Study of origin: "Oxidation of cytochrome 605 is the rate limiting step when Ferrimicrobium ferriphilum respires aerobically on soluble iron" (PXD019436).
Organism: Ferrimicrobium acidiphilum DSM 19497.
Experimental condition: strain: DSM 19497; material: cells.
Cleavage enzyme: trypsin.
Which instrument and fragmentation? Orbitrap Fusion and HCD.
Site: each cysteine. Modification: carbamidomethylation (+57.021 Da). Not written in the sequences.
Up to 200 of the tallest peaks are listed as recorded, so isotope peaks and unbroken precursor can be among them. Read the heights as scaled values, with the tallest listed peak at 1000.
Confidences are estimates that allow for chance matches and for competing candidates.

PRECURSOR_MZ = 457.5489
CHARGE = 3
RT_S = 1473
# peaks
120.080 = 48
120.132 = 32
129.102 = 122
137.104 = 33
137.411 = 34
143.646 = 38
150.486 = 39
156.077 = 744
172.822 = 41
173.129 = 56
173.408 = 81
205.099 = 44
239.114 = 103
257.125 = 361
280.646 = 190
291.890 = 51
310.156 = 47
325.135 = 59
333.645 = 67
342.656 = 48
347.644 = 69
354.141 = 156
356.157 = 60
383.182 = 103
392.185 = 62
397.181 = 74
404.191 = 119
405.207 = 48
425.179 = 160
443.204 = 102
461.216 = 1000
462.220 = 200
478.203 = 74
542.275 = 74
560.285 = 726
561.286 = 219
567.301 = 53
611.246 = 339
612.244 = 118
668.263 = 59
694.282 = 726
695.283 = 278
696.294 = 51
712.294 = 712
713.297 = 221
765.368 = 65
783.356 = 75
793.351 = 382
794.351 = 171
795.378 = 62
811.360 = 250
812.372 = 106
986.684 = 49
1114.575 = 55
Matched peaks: y1 (156.077) | y2 (257.125) | y3 (404.191) | y4 (461.216) | y5 (560.285) | y5^2+ (280.646) | b3 (354.141) | b4 (425.179) | b6 (611.246) | b7 (712.294) | b8 (811.360) | y2-18 (239.114) | y4-18 (443.204) | y5-18 (542.275) | b7-18 (694.282) | b7-18^2+ (347.644) | b8-18 (793.351) | b8-18^2+ (397.181) | int. GF (205.099) | imm. F (120.080) | y4 M+1 (462.220) | y5 M+1 (561.286) | b6 M+1 (612.244) | b7-18 M+1 (695.283) | b7 M+1 (713.297) | b8-18 M+1 (794.351)
Best match: SEHAGETVVGFTH
Posterior probability: 99%
Runners-up: nothing close
Formula: C59H87N17O21
Error: -1.0 ppm
Intensity explained: 82%
Bonds covered: 9 of 12
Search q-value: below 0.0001
Species: Ferrimicrobium acidiphilum
Neutral mass: 1369.625 Da
Order taken from the database: S1-H3, G5-E6